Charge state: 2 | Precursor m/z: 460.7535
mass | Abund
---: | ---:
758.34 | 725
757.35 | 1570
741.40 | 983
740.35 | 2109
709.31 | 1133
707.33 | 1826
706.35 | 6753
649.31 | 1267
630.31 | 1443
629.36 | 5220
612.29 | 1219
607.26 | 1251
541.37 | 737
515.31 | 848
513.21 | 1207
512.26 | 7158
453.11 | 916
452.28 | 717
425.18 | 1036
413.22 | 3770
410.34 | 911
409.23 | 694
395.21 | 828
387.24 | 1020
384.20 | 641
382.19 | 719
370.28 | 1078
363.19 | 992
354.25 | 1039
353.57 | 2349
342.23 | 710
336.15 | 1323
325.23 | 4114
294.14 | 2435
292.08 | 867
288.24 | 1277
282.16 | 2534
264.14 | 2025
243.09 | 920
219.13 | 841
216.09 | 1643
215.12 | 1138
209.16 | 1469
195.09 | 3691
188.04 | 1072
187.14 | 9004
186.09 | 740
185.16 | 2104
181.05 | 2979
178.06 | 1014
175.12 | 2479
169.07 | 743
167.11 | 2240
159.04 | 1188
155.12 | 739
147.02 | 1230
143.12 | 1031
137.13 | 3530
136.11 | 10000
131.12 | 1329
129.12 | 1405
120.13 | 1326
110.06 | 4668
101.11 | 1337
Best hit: TLGHVMPR[Label:13C(6)15N(4)] [99%]
Mods: a heavy SILAC label on R8; Chemical formula: C33[13C]6H67N9[15N]4O10S; Precursor error: -1.4 ppm; Explained intensity: 41%; Cleavages seen: 7 of 7; From protein: 5'-3' exoribonuclease 2 (XRN2, Q9H0D6); Position in protein: 817-824
Peak labels: Imm-H 110.06 | y1-H2O 167.11 | y1 185.16 | a2 187.14 | b2 215.12 | y2-H2O 264.14 | y2 282.16 | y5 2+ 325.23 | y3-H2O 395.21 | b4 409.23 | y7 2+ 410.34 | y3 413.22 | y4 512.26 | y4 13C 513.21 | y5 649.31 | y6 706.35 | y6 13C 707.33

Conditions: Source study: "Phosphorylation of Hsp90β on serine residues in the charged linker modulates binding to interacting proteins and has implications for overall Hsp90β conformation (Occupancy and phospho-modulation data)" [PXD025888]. The sample is from Homo sapiens. Note that the instrument was Orbitrap Fusion. Fragment tolerance: 0.5 m/z.